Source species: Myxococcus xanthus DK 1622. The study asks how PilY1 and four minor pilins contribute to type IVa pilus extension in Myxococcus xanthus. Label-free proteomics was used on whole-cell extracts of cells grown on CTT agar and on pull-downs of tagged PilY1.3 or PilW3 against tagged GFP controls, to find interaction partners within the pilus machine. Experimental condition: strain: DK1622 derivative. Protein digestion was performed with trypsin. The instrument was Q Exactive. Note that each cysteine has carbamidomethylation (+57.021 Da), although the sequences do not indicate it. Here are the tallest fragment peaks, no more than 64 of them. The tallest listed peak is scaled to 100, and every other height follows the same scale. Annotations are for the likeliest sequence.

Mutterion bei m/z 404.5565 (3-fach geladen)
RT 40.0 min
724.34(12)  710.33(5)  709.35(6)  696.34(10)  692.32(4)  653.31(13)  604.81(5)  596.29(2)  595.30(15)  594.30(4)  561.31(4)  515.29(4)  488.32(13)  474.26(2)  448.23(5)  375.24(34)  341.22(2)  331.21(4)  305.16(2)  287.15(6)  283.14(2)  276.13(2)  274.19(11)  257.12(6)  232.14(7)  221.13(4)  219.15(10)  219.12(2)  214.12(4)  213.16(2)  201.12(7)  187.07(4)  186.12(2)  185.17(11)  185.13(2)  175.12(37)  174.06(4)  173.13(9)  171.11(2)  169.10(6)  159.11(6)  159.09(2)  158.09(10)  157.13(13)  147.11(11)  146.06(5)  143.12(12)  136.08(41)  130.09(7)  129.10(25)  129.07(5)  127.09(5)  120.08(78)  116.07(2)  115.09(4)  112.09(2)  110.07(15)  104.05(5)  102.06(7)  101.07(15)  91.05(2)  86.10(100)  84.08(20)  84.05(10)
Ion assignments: y(1) 175.12, y(2) 274.19, y(3) 375.24, y(4) 488.32, b(4) 596.29, b(5) 653.31, b(6) 724.34, y(1)-17 158.09, b(2)-17 287.15, internal GA-28 101.07, internal GA 129.07, internal AL-28 157.13, internal TV-28 173.13, internal AL 185.13, internal EG 187.07, internal TV 201.12, Imm-E-18 84.05, Imm-L/I 86.10, Imm-E 102.06, Imm-R-17 112.09, Imm-F 120.08, Imm-Y 136.08, y(1)-17 iso1 159.09
Peptide call: FRYEGALTVR, near certain, 99%
Elemental formula: C55H86N16O15 | Calculated monoisotopic mass: 1210.6459 Da | Matched intensity: 63% | Bond coverage: 6 of 9